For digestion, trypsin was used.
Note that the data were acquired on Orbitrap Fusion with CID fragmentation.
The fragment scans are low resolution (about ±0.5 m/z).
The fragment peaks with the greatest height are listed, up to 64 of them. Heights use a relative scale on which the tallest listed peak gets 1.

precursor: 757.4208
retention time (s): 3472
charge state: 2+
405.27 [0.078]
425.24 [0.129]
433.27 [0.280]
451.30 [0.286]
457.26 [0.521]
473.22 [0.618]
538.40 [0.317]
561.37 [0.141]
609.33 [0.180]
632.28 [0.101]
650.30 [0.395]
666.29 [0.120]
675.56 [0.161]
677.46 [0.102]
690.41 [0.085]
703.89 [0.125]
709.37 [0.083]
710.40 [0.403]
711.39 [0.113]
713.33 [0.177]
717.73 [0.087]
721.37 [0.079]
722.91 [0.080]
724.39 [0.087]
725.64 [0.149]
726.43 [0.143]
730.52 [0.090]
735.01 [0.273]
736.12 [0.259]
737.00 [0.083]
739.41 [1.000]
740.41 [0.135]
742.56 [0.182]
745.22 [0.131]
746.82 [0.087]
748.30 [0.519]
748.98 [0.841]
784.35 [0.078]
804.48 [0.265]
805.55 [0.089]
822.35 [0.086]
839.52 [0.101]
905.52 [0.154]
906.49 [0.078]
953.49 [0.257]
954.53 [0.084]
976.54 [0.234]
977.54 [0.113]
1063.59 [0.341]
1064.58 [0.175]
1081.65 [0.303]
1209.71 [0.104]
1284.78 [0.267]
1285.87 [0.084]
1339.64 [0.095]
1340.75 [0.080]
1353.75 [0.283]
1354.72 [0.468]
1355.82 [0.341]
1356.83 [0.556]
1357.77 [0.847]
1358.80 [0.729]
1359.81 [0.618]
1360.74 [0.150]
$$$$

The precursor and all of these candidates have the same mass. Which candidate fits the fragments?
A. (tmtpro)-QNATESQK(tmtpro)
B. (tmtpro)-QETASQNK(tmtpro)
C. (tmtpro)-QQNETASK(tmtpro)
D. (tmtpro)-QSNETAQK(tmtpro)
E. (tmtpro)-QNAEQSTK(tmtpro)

The peptide is (tmtpro)-QQNETASK(tmtpro) (C). Series b and y, matched ions: 5 for A, 4 for B, 14 for C, 5 for D and 4 for E.

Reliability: 0.99
Peak annotations: a1 at 405.27 | b1 at 433.27 | y1 at 451.30 | y2 at 538.40 | b2 at 561.37 | y3 at 609.33 | y4 at 710.40 | y4 13C at 711.39 | p-H2O++ at 748.30 | b4 at 804.48 | b4 13C at 805.55 | y5 at 839.52 | b5 at 905.52 | b5 13C at 906.49 | y6 at 953.49 | y6 13C at 954.53 | b6 at 976.54 | b6 13C at 977.54 | b7 at 1063.59 | y7 at 1081.65